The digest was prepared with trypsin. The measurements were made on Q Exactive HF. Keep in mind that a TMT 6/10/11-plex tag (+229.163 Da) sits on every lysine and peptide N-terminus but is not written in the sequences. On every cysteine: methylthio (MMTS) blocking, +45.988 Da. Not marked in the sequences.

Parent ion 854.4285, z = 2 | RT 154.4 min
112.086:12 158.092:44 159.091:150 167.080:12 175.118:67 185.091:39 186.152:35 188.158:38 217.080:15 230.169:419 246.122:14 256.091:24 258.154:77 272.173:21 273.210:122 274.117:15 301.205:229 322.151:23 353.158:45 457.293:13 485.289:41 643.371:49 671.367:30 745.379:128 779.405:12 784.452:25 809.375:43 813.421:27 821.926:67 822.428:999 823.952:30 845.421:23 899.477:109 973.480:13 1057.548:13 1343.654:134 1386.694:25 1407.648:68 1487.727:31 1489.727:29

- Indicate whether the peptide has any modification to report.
  Yes; oxidation on M12.

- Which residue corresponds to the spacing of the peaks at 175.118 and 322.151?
  Measured gap 147.033 versus residue mass 147.035: a match to methionine (M) with oxidation.

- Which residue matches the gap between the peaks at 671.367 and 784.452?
  The two peaks differ by 113.085; this matches leucine or isoleucine (L/I), residue mass 113.084.

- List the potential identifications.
  APSWIDTGLSEM(ox)R
Chance of being right: 99%

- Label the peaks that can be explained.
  [(822.428, "p-CH4SO++"), (230.169, "intact tag"), (301.205, "b1+"), (159.091, "imm. W"), (1343.654, "y12-CH4SO+"), (745.379, "y7-CH4SO+"), (273.210, "a1+"), (899.477, "b6+"), (258.154, "y2-CH4SO+"), (1407.648, "y12+"), (175.118, "y1+"), (643.371, "a4+"), (158.092, "y1-NH3+"), (809.375, "y7+"), (485.289, "b3+"), (671.367, "b4+"), (1386.694, "b11+"), (784.452, "b5+"), (845.421, "p-H2O++"), (322.151, "y2+"), (457.293, "a3+"), (1057.548, "b8+"), (112.086, "imm. R-NH3")]

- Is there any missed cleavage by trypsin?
  None were missed.

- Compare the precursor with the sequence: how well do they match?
  The calculated m/z equals 854.4323; accordingly, the error equals -4.5 ppm.

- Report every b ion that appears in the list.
  b1, b3, b4, b5, b6, b8 and b11.

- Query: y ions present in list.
  y1, y2, y7 and y12.